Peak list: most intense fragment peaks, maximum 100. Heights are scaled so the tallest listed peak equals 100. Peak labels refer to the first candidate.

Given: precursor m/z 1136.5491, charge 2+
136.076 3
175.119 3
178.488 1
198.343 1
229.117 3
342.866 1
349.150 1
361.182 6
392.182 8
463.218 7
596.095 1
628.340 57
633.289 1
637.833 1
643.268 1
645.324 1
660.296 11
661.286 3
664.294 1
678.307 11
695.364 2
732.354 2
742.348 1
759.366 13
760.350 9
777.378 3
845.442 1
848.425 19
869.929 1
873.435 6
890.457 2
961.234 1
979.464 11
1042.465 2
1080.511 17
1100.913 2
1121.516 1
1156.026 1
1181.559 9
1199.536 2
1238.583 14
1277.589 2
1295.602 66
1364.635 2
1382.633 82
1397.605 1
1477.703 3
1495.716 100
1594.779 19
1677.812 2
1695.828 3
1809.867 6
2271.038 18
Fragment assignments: y1 +R (175.119); y3 +AD (361.182); y6 +PGI (628.340); y8 +M(+57.02)Y (979.464); y9 +T (1080.511); y10 +T (1181.559); y11 +G (1238.583); y12 +G (1295.602); y13 +S (1382.633); y14 +L (1495.716); y15 +V (1594.779); y16 +T (1695.828); y16++ (848.425); y17 +N (1809.867); b2 +DL (229.117); b3 +Y (392.182); b4 +A (463.218); b6 +NT (678.307); b7 +V (777.378); b8 +L (890.457); y12-H2O (1277.589); y14-H2O (1477.703); y16-H2O (1677.812); b6-H2O (660.296); b6-NH3 (661.286); b7-H2O (759.366); b7-NH3 (760.350); b8-NH3 (873.435); YAN internal (349.150); immonium Y (136.076)
Sequences that fit:
- DLYANTVLSGGTTM(+57.02)YPGIADR | 20%
- DLYANTVLSGGTTM(+57.02)YPGLADR | 20%
- something else | 60%
These differ only by I and L, which have the same mass.

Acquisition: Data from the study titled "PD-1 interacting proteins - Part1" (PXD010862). Taxon: Mus musculus. The sample: material: CD4+ effector T cells; extract: Strep-Tactin affinity purification of PD-1 complexes. Digestion of the proteins employed trypsin. The instrument in this experiment was Orbitrap Fusion Lumos. Fragment peaks have been charge-reduced to 1+ wherever their charge could be determined.